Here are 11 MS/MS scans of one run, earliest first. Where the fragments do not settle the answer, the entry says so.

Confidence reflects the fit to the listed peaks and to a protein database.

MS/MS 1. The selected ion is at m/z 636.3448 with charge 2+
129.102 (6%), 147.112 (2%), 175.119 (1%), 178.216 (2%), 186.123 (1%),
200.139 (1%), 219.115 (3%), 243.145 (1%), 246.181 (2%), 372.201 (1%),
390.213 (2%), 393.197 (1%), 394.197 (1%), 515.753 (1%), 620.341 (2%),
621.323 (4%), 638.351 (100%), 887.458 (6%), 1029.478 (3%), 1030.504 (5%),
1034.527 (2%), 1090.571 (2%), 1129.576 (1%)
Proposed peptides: unidentified

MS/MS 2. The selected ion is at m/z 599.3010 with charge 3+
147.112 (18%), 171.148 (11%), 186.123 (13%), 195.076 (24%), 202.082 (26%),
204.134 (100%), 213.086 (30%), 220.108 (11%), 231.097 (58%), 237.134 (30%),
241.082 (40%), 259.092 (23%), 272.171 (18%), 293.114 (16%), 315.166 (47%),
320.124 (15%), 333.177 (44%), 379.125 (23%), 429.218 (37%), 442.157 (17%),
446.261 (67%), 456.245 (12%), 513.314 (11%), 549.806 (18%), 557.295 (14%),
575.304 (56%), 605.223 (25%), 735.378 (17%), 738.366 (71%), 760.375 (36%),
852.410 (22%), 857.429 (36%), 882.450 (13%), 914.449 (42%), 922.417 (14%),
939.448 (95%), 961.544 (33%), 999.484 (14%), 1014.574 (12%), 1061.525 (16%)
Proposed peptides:
* TKDHGPVFGPC(+57.02)SQLPR [90%]
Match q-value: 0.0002
Ions assigned:
272.171,y2
429.218,y7²⁺
513.314,y4
735.378,b7
760.375,y6
857.429,y7
882.450,b8
914.449,y8
1061.525,y9

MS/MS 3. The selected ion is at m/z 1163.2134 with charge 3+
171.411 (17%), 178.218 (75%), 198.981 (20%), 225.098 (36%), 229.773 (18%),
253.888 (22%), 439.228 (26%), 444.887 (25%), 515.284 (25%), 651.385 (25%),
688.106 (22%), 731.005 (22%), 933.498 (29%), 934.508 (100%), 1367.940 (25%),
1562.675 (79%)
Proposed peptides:
* HSTIVLDTNDKESPTASKPC(+57.02)FPENESSPSSPK as its M+1 isotope [60%]
Ions assigned:
225.098,b2
439.228,b4
515.284,y5
651.385,b6
1562.675,y14

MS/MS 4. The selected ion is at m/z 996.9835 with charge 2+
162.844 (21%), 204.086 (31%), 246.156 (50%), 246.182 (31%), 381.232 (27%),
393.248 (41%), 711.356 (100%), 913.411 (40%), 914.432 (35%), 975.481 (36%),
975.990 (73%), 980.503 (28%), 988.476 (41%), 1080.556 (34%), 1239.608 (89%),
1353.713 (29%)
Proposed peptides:
* GAMVTHRN(+0.98)IVSDC(+57.02)SAFVK [60%]
Ions assigned:
246.182,y2
393.248,y3
711.356,y6
913.411,y8
988.476,precursor-NH3²⁺
1080.556,b10

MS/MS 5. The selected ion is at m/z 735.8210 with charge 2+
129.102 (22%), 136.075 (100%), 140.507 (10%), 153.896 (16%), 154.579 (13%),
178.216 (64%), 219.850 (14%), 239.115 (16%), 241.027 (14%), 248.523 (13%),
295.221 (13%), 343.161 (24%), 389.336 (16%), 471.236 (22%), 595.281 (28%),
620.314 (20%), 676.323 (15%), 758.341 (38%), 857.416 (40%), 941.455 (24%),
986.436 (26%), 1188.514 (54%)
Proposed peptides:
* HTLDQYVESDYT [90%]
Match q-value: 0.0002
Ions assigned:
136.075,immonium Y
239.115,b2
595.281,b5
758.341,b6
857.416,b7
1188.514,b10

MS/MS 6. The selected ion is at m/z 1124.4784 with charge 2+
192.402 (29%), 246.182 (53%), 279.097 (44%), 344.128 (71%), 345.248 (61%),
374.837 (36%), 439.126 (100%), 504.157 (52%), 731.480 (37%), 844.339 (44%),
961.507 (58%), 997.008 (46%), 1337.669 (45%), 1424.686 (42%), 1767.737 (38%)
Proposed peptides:
* YDC(+57.02)PMDSSSSRDTDWVVVK as its M+1 isotope [65%]
Ions assigned:
246.182,y2
279.097,b2
344.128,internal PMD
345.248,y3
439.126,b3
504.157,internal DC(+57.02)PM
961.507,y8

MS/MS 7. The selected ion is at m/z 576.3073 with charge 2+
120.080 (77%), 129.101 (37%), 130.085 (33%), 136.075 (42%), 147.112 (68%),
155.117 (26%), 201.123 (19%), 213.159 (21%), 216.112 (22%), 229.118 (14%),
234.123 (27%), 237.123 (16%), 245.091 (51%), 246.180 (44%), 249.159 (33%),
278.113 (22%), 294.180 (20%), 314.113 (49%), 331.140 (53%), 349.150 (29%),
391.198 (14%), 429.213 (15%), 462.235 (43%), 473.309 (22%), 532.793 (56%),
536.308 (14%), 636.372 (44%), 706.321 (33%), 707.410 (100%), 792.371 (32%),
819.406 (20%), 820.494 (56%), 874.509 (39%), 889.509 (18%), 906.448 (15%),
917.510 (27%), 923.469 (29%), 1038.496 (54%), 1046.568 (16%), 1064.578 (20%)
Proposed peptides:
* N(-17.03)FSIAYNIVK [75%]
Ions assigned:
120.080,immonium F
129.101,y1-H2O
130.085,y1-NH3
136.075,immonium Y
147.112,y1
201.123,internal SI
213.159,internal IV
245.091,b2
246.180,y2
278.113,internal YN
314.113,b3-H2O
349.150,internal AYN
391.198,internal YNI
462.235,internal IAYN
473.309,y4
636.372,y5
707.410,y6
820.494,y7
889.509,y8-H2O
906.448,b8

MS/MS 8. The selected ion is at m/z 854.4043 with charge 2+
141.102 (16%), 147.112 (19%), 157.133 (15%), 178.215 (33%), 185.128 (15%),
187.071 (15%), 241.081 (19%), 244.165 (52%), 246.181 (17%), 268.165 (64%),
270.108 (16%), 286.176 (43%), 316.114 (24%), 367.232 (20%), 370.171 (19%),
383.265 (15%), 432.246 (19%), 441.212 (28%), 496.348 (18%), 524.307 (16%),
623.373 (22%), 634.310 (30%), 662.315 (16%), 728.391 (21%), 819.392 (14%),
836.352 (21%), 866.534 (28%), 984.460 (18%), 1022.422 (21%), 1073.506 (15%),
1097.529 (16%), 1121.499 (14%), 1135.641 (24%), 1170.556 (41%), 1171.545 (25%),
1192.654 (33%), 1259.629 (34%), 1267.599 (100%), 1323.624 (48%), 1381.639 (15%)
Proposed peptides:
* APGTNPPFMTFDGEVK [90%]
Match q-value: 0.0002
Ions assigned:
141.102,a2
147.112,y1
246.181,y2
370.171,internal PGTN
432.246,y4
441.212,b5
634.310,y11²⁺
1073.506,y9
1170.556,y10
1267.599,y11
1381.639,y12

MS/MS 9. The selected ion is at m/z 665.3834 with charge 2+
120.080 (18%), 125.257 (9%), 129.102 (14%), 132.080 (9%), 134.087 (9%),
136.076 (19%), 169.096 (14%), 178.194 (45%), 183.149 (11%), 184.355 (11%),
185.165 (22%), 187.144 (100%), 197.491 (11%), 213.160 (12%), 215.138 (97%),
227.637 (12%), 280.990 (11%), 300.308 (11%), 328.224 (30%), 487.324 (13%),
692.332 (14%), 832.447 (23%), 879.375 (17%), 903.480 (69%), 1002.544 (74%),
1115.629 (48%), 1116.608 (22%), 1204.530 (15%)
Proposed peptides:
* TLIVADTENLLK [90%]
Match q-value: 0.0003
Ions assigned:
129.102,y1-H2O
185.165,internal IV-CO
187.144,a2
213.160,internal IV
215.138,b2
328.224,b3
487.324,y4
832.447,y7
903.480,y8
1002.544,y9
1115.629,y10

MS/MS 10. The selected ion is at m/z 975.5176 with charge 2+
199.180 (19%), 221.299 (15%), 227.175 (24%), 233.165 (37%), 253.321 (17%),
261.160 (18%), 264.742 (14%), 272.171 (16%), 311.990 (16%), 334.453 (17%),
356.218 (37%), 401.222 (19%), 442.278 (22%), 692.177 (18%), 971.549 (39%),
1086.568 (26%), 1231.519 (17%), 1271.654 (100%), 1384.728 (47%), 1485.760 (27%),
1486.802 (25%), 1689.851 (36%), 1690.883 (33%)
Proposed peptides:
* FIGFTLGQDTDTLVGLPR [90%]
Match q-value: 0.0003
Ions assigned:
233.165,a2
261.160,b2
272.171,y2
442.278,y4
971.549,y9
1086.568,y10
1271.654,y12
1384.728,y13
1689.851,y16

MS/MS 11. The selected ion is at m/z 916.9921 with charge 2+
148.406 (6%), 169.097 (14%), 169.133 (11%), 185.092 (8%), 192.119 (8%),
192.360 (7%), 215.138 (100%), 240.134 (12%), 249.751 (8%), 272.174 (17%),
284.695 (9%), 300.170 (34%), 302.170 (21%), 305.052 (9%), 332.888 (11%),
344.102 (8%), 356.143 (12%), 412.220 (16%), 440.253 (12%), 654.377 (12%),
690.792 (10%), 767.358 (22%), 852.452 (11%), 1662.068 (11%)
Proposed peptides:
* IWIPEEPSQVPAALSPV [90%]
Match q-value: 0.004
Ions assigned:
169.097,internal PA
185.092,internal PS
215.138,y2
240.134,internal PAA
272.174,a2
300.170,b2
302.170,y3
356.143,internal PEE
412.220,internal PSQV
440.253,internal PAALS
654.377,y7

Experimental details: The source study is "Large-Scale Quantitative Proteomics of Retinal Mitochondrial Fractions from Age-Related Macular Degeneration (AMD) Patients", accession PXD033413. The specimen is from Homo sapiens. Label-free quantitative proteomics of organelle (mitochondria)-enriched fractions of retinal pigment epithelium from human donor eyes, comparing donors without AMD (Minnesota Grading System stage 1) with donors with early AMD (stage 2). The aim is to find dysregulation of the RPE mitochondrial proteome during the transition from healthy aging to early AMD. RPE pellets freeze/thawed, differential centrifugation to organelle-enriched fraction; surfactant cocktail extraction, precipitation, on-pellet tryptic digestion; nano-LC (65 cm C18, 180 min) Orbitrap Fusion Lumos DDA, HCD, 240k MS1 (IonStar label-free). Conditions of this sample: material: retinal pigment epithelium, organelle-enriched fraction; clinical group: no AMD (Minnesota Grading System stage 1). Proteins were digested with trypsin. What were the spectra measured on? Orbitrap Fusion Lumos.